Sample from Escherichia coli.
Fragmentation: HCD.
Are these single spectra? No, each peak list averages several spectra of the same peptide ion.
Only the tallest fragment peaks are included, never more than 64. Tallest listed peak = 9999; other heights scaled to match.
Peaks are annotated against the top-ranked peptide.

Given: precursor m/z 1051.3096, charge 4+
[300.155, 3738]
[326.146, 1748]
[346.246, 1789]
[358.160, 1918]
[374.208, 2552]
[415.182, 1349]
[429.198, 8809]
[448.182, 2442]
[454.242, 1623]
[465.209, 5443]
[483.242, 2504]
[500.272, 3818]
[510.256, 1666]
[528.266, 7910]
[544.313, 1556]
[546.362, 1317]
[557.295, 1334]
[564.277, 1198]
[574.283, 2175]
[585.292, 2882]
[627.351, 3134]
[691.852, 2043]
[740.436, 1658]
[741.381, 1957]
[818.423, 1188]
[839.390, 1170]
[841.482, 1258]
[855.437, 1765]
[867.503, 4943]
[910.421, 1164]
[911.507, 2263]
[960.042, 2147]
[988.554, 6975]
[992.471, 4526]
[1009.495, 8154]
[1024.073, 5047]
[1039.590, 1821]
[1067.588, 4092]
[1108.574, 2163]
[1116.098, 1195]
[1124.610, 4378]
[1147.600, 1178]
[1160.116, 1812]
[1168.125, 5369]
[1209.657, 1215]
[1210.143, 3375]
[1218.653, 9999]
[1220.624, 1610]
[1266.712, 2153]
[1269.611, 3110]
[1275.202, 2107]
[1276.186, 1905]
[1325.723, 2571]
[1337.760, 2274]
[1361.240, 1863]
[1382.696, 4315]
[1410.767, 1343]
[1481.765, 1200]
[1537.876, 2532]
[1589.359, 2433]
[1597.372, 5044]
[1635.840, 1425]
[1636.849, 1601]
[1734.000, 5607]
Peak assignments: b3 (300.155); PNN internal (326.146); y3 (346.246); EEV internal (358.160); PYI internal (374.208); EEVG internal (415.182); b4 (429.198); a5 (500.272); b5-H2O (510.256); b5 (528.266); PYIVA internal (544.313); y5 (546.362); a6 (557.295); b6 (585.292); y16(2+) (867.503); b9 (910.421); y8 (911.507); y18(2+) (960.042); y19(2+) (988.554); b10-NH3 (992.471); b10 (1009.495); y20(2+) (1024.073); y9 (1039.590); y21(2+) (1067.588); y22-NH3(2+) (1116.098); y22(2+) (1124.610); y23(2+) (1168.125); y24-NH3(2+) (1210.143); y24(2+) (1218.653); b12 (1269.611); y25(2+) (1275.202); y26(2+) (1325.723); y12 (1337.760); y27(2+) (1361.240); b13 (1382.696); y28(2+) (1410.767); b14 (1481.765); y14 (1537.876); y31(2+) (1597.372); b16-H2O (1635.840); b16-H2O iso1 (1636.849); y16 (1734.000)
Top candidate: GIEEVGPNNVPYIVATITSNSAGGQPVSLANLKAMYSIAKK - 99%
Calculated mass: 4201.2093 Da
Explained intensity: 76%
From protein: Tryptophanase (tnaA, P0A853)
Position in protein: 179-219